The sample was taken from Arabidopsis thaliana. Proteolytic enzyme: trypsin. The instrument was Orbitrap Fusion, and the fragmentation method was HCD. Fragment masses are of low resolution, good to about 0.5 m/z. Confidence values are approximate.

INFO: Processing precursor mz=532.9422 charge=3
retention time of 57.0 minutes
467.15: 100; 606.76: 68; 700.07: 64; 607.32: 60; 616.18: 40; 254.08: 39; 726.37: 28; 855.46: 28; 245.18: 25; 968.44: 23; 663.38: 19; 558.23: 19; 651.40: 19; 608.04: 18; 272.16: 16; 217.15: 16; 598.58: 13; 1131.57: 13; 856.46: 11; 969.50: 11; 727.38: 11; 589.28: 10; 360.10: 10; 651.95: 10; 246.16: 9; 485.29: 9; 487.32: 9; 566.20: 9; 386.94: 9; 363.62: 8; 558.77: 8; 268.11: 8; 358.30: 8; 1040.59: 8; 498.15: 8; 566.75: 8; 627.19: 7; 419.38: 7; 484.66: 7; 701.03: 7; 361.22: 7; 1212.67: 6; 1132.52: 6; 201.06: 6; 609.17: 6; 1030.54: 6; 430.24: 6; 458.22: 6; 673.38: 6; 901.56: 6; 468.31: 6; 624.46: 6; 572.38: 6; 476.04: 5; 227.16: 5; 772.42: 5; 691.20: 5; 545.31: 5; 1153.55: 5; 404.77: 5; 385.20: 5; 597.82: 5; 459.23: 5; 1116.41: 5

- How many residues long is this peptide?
  14 amino acid residues.

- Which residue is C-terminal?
  R, arginine.

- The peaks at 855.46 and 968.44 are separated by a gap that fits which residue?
  Gap 112.98: leucine or isoleucine (L/I), residue mass 113.08.

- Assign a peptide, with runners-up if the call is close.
  ASLIPFIEHNDANR - high

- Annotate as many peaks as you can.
  y3 at 360.10, y5 at 589.28, y6 at 726.37, y6²⁺ at 363.62, y7 at 855.46, y8 at 968.44, y8²⁺ at 484.66, y9²⁺ at 558.23, y10 at 1212.67, y10²⁺ at 606.76, y11²⁺ at 663.38, b3 at 272.16, b4 at 385.20, y4-NH3 at 458.22, y7-H2O²⁺ at 419.38, y10-H2O²⁺ at 597.82, b3-H2O at 254.08, y6 isotope at 727.38, y7 isotope at 856.46, y8 isotope at 969.50